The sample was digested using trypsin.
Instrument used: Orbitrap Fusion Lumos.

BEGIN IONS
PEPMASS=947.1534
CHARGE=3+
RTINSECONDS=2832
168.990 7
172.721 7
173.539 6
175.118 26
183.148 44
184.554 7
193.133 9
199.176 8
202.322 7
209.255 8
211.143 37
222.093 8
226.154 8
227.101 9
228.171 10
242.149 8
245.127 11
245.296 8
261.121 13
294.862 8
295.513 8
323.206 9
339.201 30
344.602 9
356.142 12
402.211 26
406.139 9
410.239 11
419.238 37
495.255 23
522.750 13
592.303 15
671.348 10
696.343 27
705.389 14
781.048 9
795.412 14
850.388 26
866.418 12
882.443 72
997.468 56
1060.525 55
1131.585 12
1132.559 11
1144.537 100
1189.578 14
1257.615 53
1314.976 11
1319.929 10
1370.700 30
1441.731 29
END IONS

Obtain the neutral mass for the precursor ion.
Subtract 1.00728 from the m/z and multiply the result by 3: 2838.438 Da.

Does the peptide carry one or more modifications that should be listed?
No, there is none to report.

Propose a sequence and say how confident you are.
1. IPPPKGDPEEPLQALIFDSVYNPFR - 0.99

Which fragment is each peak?
175.12 (y1), 183.15 (a2), 193.13 (b2-H2O), 211.14 (b2), 226.15 (PK internal), 227.10 (PE internal), 242.15 (LQ internal), 245.13 (PF internal), 323.21 (PPK internal), 339.20 (PLQ internal), 356.14 (PEE internal), 402.21 (y3-NH3), 410.24 (PLQA internal), 419.24 (y3), 495.26 (PPKGD internal), 592.30 (PPPKGD internal), 696.34 (y5), 705.39 (b7), 795.41 (y6), 882.44 (y7), 997.47 (y8), 1060.53 (b10), 1144.54 (y9), 1257.62 (y10), 1370.70 (y11), 1441.73 (y12)

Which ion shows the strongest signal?
At m/z 1144.537 the ion is y9, which denotes the last 9 residues (FDSVYNPFR), charge 1+.

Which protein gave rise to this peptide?
Elongation factor 4 (lepA, A5FLU8), residues 179 to 203.